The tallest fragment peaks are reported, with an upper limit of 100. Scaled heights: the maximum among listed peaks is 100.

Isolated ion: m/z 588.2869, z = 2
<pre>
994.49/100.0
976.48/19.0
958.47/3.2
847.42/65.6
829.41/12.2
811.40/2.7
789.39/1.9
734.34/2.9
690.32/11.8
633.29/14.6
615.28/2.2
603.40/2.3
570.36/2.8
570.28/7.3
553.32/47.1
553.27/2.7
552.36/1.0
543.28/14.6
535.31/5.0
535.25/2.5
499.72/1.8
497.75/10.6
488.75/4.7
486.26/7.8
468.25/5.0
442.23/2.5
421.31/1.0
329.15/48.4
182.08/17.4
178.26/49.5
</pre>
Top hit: EVGTVM(ox)TLFY
Match probability: 99%
Mods: oxidation on M6; Elemental formula: C54H82N10O17S; Precursor error: +1.0 ppm; Matched intensity: 69%; Backbone bonds with an ion: 6 of 9; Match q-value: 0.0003; Protein match: 1-phosphatidylinositol 4,5-bisphosphate phosphodiesterase gamma-1 (PLCG1, P19174); Residues: 30-39; Organism: Homo sapiens; Precursor neutral mass: 1174.559 Da
Peak annotations: 994.49 (b9+), 847.42 (b8+), 329.15 (y2+), 976.48 (b9-H2O+), 182.08 (y1+), 543.28 (y4+), 633.29 (b6+), 829.41 (b8-H2O+), 690.32 (y5+), 486.26 (b5+), 468.25 (b5-H2O+), 734.34 (b7+), 442.23 (y3+), 615.28 (b6-H2O+), 789.39 (y6+)

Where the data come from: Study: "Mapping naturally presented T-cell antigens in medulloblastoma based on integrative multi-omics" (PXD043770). The sample derives from Homo sapiens. Sample details: material: brain tumor tissue; clinical group: medulloblastoma; extract: HLA class I immunoprecipitation (W6/32). Protease: none. Tandem mass spectra were obtained on Orbitrap Fusion Lumos by means of CID fragmentation.